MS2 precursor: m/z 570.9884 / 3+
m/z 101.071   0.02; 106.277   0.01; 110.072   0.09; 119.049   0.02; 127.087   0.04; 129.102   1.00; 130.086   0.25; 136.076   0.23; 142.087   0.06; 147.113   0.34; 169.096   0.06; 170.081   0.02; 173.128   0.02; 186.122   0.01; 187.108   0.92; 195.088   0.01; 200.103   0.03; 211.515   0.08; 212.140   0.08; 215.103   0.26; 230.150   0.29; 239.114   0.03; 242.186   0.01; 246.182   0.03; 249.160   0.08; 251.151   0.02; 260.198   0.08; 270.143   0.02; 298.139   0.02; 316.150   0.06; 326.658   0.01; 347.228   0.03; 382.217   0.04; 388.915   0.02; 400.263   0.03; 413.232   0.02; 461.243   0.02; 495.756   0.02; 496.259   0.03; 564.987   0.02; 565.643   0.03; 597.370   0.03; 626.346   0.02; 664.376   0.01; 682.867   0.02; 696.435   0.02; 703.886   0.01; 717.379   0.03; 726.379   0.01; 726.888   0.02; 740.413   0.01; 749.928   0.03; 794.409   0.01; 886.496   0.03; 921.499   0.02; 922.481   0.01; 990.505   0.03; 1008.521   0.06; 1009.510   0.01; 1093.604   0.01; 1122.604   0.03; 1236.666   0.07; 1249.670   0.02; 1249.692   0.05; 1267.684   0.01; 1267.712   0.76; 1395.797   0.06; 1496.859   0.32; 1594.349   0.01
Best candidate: DVTKPQRPSLNQSIK (0.99)
Modified residues: none
Calculated mass: 1709.9424 Da
Error: +0.5 ppm
Matched intensity: 78%
Source protein: Cell division protein FtsZ (ftsZ, P17865)
Organism: Bacillus subtilis
Observed mass: 1709.943 Da
Order not fixed by the main ion series: D1-V2, P5-R7, P8-N11
Peak labels: 147.11 (y1); 260.20 (y2); 347.23 (y3); 886.50 (y8); 1267.71 (y11); 1395.80 (y12); 1496.86 (y13); 215.10 (b2); 316.15 (b3); 413.23 (b7 2+); 1236.67 (b11); 682.87 (b12 2+); 726.38 (b13 2+); 129.10 (y1-H2O); 130.09 (y1-NH3); 242.19 (y2-H2O); 1249.69 (y11-H2O); 740.41 (y13-NH3 2+); 298.14 (b3-H2O); 717.38 (b13-H2O 2+); 187.11 (a2); 564.99 (precursor-H2O 3+); 212.14 (internal TK-H2O); 230.15 (internal TK); 382.22 (internal PQR); 101.07 (imm Q)

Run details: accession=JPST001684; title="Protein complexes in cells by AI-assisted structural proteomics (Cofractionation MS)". The sample was sourced from Bacillus subtilis subsp. subtilis str. 168. Recorded for this sample: strain: 168. Digestion protease: trypsin. Instrument | Q Exactive.